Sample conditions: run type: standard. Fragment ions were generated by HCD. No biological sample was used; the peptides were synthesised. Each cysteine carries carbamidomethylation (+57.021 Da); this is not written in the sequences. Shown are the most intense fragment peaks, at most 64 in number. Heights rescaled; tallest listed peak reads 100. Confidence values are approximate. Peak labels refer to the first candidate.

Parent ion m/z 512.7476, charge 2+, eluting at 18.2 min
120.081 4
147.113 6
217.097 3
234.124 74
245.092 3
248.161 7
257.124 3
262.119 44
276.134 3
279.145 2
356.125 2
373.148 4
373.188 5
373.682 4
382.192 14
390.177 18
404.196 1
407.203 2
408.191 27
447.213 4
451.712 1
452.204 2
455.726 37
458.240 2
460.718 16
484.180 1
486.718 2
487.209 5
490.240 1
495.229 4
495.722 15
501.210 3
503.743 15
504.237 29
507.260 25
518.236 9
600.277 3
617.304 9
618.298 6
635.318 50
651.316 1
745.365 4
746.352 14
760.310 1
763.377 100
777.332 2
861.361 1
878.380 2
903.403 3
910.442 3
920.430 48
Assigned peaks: 147.113 is y1; 248.161 is y2; 408.191 is y3; 507.260 is y4; 635.318 is y5; 763.377 is y6; 382.192 is y6(2+); 910.442 is y7; 455.726 is y7(2+); 262.119 is b2; 390.177 is b3; 518.236 is b4; 617.304 is b5; 777.332 is b6; 878.380 is b7; 745.365 is y6-H2O; 746.352 is y6-NH3; 373.188 is y6-H2O(2+); 373.682 is y6-NH3(2+); 447.213 is y7-NH3(2+); 245.092 is b2-NH3; 373.148 is b3-NH3; 501.210 is b4-NH3; 600.277 is b5-NH3; 760.310 is b6-NH3; 861.361 is b7-NH3; 234.124 is a2; 490.240 is a4; 503.743 is precursor-H2O(2+); 504.237 is precursor-NH3(2+); 257.124 is internal QQ; 276.134 is internal FQ; 404.196 is internal FQQ; 120.081 is immonium F
Suggested sequence: NFQQVCTK [firm, 99%]
Modified residues: only the fixed ones
Theoretical neutral mass: 1023.4808 Da
Mass error: -0.1 ppm
Order not fixed by the main ion series: none